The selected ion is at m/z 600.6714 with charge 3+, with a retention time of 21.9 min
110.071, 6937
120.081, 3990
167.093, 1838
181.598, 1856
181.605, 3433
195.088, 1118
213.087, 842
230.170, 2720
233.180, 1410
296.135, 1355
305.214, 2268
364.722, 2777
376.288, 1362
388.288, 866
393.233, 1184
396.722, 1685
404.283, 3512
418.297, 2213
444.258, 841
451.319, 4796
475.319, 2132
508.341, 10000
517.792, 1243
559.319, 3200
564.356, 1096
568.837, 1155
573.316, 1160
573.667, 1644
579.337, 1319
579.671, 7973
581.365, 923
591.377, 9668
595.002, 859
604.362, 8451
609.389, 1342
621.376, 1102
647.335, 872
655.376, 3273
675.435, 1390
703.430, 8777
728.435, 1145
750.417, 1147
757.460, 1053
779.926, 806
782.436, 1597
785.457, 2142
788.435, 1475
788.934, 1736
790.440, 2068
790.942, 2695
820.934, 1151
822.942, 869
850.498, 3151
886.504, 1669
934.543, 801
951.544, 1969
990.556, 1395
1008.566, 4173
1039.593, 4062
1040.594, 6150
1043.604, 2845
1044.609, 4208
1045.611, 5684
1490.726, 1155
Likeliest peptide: (tmtpro)-VAEVFTGHM(ox)GK(tmtpro)
Estimated probability: 0.99
Alternatives: n/a
Mods: a TMTpro tag on the N-terminus, oxidation on M9 and a TMTpro tag on K11; Intensity explained: 53%; Cleavages seen: 10 of 10; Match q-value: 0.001; Protein: ATP synthase F(1) complex catalytic subunit beta, mitochondrial (Atp5f1b, P56480); Location: 470-480; Species: Mus musculus; Precursor neutral mass: 1798.992 Da; Peptide ends: one end was not made by the enzyme; Stretches of unproven order: none
Interpreted peaks: [(508.341, "y(2)"), (591.377, "y(3)-64"), (703.430, "b(4)"), (604.362, "b(3)"), (110.071, "Imm-H"), (451.319, "y(1)"), (1008.566, "b(7)"), (120.081, "Imm-F"), (404.283, "b(1)"), (655.376, "y(3)"), (850.498, "b(5)"), (364.722, "y(4)-64^2"), (305.214, "intact tag"), (785.457, "y(5)-64"), (475.319, "b(2)"), (951.544, "b(6)"), (396.722, "y(4)^2"), (886.504, "y(6)-64"), (990.556, "b(7)-18"), (675.435, "a(4)"), (376.288, "a(1)"), (296.135, "internal TGH"), (579.337, "parent-64^3"), (573.316, "b(8)^2"), (728.435, "y(4)-64")]

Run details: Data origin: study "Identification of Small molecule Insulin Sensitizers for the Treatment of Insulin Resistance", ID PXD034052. Sampled organism(s): Mus musculus. Conditions of this sample: multiplex: pooled TMTpro-16plex channels of mixed experimental conditions. The enzyme used for digestion was trypsin. Spectra were recorded on Orbitrap Eclipse using HCD fragmentation.